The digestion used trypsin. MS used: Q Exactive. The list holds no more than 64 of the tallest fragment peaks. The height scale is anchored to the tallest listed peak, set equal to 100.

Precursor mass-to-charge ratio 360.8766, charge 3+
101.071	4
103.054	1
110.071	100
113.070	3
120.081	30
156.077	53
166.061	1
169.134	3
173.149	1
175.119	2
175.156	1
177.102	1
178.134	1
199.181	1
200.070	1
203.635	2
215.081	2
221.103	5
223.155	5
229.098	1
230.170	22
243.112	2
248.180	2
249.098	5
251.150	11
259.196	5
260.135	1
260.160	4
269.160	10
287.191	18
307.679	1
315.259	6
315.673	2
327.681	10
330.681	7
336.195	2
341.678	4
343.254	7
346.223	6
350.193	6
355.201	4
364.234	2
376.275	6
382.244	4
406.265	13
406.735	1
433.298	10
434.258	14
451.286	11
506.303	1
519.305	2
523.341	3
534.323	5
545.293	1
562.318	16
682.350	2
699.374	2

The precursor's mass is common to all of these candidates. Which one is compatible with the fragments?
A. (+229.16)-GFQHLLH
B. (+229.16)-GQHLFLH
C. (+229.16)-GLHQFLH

A

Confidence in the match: secure, 99%
What each peak is: 110.071: immonium H; 156.077: y1; 120.081: immonium F; 230.170: tag ion; 287.191: b1; 562.318: b3; 434.258: b2; 406.265: a2; 251.150: y2-18; 269.160: y2; 350.193: b4(2+); 534.323: a3; 259.196: a1; 101.071: immonium Q; 341.678: b4-17(2+); 355.201: p-17(3+); 382.244: y3; 699.374: b4; 364.234: y3-18; 682.350: b4-17; 315.673: y5-17(2+); 519.305: y4; 545.293: b3-17; 406.735: b5(2+)